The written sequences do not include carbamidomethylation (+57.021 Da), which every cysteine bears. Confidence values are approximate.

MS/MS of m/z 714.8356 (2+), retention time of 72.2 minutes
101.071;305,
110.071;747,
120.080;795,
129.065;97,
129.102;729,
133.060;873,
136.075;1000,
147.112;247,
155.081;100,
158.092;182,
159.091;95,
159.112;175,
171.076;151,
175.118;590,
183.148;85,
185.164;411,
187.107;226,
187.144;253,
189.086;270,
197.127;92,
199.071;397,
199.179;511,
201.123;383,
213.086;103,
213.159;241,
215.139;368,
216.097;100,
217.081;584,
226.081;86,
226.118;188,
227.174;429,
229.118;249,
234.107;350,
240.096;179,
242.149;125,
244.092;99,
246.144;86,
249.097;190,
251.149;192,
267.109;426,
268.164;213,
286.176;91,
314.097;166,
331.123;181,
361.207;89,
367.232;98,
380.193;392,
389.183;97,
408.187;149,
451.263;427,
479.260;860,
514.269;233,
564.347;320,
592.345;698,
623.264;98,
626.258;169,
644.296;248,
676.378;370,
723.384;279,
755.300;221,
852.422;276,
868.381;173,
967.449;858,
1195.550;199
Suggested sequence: VIEHIMEDLDTN - 0.99
PTMs: none
Molecular formula: C60H97N15O23S
Precursor error: -2.5 ppm
Cleavages seen: 8 of 11
Source protein: Protein S100-A9 (S100A9, P06702)
Position in protein: 58-69
Species: Homo sapiens
Precursor neutral mass: 1427.657 Da
Order not fixed by the main ion series: V1-I2, E3-H4, L9-D10
Interpreted peaks:
101.071;305 (unknown),
110.071;747 (imm. H),
120.080;795 (unknown),
129.065;97 (unknown),
129.102;729 (unknown),
133.060;873 (y1),
136.075;1000 (unknown),
147.112;247 (unknown),
155.081;100 (unknown),
158.092;182 (unknown),
159.091;95 (unknown),
159.112;175 (unknown),
171.076;151 (unknown),
175.118;590 (unknown),
183.148;85 (unknown),
185.164;411 (a2),
187.107;226 (unknown),
187.144;253 (unknown),
189.086;270 (unknown),
197.127;92 (unknown),
199.071;397 (unknown),
199.179;511 (unknown),
201.123;383 (unknown),
213.086;103 (unknown),
213.159;241 (b2),
215.139;368 (unknown),
216.097;100 (y2-18),
217.081;584 (y2-17),
226.081;86 (unknown),
226.118;188 (unknown),
227.174;429 (unknown),
229.118;249 (unknown),
234.107;350 (y2),
240.096;179 (unknown),
242.149;125 (unknown),
244.092;99 (unknown),
246.144;86 (unknown),
249.097;190 (unknown),
251.149;192 (unknown),
267.109;426 (unknown),
268.164;213 (unknown),
286.176;91 (unknown),
314.097;166 (unknown),
331.123;181 (y3-18),
361.207;89 (unknown),
367.232;98 (unknown),
380.193;392 (int. IEH),
389.183;97 (unknown),
408.187;149 (unknown),
451.263;427 (a4),
479.260;860 (b4),
514.269;233 (unknown),
564.347;320 (a5),
592.345;698 (b5),
623.264;98 (unknown),
626.258;169 (unknown),
644.296;248 (unknown),
676.378;370 (unknown),
723.384;279 (b6),
755.300;221 (unknown),
852.422;276 (b7),
868.381;173 (unknown),
967.449;858 (b8),
1195.550;199 (b10)

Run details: Species listed for the study: Mycobacterium tuberculosis and Homo sapiens. Recorded for this sample: extract: FASP tryptic digest. Digest: trypsin. Acquisition: HCD on Q Exactive.